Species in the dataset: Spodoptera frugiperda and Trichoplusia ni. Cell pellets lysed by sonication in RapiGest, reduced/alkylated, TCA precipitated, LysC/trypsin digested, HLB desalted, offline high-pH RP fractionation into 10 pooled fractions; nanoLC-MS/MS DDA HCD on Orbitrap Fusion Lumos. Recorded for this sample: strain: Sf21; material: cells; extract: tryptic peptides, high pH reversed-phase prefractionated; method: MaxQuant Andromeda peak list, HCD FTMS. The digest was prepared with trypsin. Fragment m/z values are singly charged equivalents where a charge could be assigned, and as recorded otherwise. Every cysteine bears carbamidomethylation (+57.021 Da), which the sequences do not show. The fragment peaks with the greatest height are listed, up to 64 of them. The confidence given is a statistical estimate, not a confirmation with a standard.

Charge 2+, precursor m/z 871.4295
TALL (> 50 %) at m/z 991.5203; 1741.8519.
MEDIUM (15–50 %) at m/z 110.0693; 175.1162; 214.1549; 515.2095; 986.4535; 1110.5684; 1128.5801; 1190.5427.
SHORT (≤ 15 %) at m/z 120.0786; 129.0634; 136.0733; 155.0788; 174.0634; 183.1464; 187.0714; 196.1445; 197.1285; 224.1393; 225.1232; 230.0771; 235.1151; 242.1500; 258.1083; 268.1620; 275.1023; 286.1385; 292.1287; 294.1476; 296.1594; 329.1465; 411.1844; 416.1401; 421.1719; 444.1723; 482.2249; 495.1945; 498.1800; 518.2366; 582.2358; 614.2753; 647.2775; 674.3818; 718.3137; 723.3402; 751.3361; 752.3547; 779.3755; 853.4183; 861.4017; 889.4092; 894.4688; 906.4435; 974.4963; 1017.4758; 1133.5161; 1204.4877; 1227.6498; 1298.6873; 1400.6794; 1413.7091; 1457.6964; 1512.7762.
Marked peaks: Imm-H at 110.0693, Imm-Y at 136.0733, y1 at 175.1162, int. DA at 187.0714, b2 at 230.0771, int. VDA at 286.1385, b3 at 329.1465, b4 at 444.1723, b5-NH3 at 498.1800, b5 at 515.2095, b6 at 614.2753, y6 at 674.3818, a7 at 723.3402, b7 at 751.3361, y8 at 894.4688, y9-NH3 at 974.4963, y9 at 991.5203, y10-H2O at 1110.5684, y10 at 1128.5801, y11 at 1227.6498, y12 at 1298.6873, y13 at 1413.7091, y14 at 1512.7762, precursor at 1741.8519
Likeliest peptide: NDVDAVHPGYGLLSER
P(correct): 99%
Elemental formula: C75H116N22O26
Calculated mass: 1740.8431 Da
Intensity explained: 58%
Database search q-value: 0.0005
Observed mass: 1740.844 Da
Peptide ends: one end was not made by the enzyme
Order not shown by the fragments: N1-D2, G9-Y10, G11-E15